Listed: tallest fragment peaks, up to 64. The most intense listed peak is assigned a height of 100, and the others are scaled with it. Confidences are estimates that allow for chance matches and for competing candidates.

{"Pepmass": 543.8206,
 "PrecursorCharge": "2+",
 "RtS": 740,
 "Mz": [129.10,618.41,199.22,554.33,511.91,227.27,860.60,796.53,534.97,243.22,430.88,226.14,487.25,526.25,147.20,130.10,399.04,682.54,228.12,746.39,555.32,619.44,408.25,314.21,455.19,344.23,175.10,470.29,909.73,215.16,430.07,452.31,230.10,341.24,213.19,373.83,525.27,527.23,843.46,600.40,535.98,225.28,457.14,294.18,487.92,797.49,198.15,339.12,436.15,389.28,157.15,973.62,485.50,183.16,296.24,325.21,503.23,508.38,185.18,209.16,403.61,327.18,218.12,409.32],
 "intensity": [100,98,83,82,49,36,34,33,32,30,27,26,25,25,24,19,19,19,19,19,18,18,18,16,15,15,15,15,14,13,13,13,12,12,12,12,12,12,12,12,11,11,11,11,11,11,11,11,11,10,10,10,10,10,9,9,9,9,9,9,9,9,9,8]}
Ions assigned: 129.10: y1-H2O, 618.41: y5, 199.22: a2, 227.27: b2, 860.60: y7, 534.97: prec-H2O²⁺, 430.88: y7²⁺, 147.20: y1, 746.39: y6, 619.44: y5 13C, 408.25: y3, 452.31: b4-NH3, 341.24: b3, 373.83: y6²⁺, 843.46: y7-NH3, 294.18: y2, 973.62: y8, 209.16: b2-H2O
Proposed peptides:
- ILNKPINM(ox)K	almost certain
Intensity explained: 43%

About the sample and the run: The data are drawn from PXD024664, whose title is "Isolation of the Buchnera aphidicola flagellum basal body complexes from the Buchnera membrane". The sample is from Buchnera aphidicola str. APS (Acyrthosiphon pisum). Recorded for this sample: strain: APS (symbiont of Acyrthosiphon pisum); material: Buchnera cells isolated from pea aphids; host: Acyrthosiphon pisum line LSR1, 4th instar. Digestion was done with trypsin. Instrument used: Orbitrap Fusion. Fragment tolerance: 0.5 m/z.